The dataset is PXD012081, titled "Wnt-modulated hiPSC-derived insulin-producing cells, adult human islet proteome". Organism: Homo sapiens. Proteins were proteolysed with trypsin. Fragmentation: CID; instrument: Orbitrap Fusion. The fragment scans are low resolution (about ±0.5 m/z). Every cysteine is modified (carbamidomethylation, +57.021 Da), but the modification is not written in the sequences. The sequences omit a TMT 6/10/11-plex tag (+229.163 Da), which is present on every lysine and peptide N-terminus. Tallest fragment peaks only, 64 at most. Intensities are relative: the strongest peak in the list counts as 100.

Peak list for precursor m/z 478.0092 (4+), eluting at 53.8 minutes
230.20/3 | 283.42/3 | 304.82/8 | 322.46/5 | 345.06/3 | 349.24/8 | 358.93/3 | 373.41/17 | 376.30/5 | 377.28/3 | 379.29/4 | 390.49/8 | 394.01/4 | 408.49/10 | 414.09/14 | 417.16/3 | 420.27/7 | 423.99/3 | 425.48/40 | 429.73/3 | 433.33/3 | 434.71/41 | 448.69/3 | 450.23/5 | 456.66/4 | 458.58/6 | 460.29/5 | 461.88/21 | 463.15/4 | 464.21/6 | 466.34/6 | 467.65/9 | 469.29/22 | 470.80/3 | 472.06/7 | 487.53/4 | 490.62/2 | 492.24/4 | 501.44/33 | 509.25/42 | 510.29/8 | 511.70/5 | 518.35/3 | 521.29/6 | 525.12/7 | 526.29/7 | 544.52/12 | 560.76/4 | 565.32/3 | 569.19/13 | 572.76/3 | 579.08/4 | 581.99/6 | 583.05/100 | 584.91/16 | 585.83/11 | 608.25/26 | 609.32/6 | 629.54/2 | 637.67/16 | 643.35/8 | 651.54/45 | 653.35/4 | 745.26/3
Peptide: EKVWYHVCSSR
Certainty: 99%
Mods: only the fixed ones; Error: -0.3 ppm; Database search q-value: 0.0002; From protein: ATP-dependent RNA helicase DDX1 (DDX1, Q92499); Protein's organism: Homo sapiens; Order not shown by the fragments: E1-V3, S9-R11
Interpreted peaks:
230.20/3 <?> | 283.42/3 <?> | 304.82/8 <?> | 322.46/5 <?> | 345.06/3 <?> | 349.24/8 <y3+> | 358.93/3 <?> | 373.41/17 <y6++> | 376.30/5 <?> | 377.28/3 <?> | 379.29/4 <?> | 390.49/8 <?> | 394.01/4 <?> | 408.49/10 <b3++> | 414.09/14 <?> | 417.16/3 <?> | 420.27/7 <?> | 423.99/3 <?> | 425.48/40 <?> | 429.73/3 <?> | 433.33/3 <?> | 434.71/41 <b6+++> | 448.69/3 <?> | 450.23/5 <?> | 456.66/4 <?> | 458.58/6 <?> | 460.29/5 <?> | 461.88/21 <?> | 463.15/4 <?> | 464.21/6 <?> | 466.34/6 <?> | 467.65/9 <b7+++> | 469.29/22 <?> | 470.80/3 <?> | 472.06/7 <?> | 487.53/4 <?> | 490.62/2 <?> | 492.24/4 <?> | 501.44/33 <b4++> | 509.25/42 <y4+> | 510.29/8 <y4+ 13C> | 511.70/5 <?> | 518.35/3 <?> | 521.29/6 <?> | 525.12/7 <?> | 526.29/7 <?> | 544.52/12 <?> | 560.76/4 <?> | 565.32/3 <?> | 569.19/13 <?> | 572.76/3 <?> | 579.08/4 <?> | 581.99/6 <?> | 583.05/100 <b5++> | 584.91/16 <?> | 585.83/11 <?> | 608.25/26 <y5+> | 609.32/6 <y5+ 13C> | 629.54/2 <?> | 637.67/16 <?> | 643.35/8 <?> | 651.54/45 <b6++> | 653.35/4 <?> | 745.26/3 <?>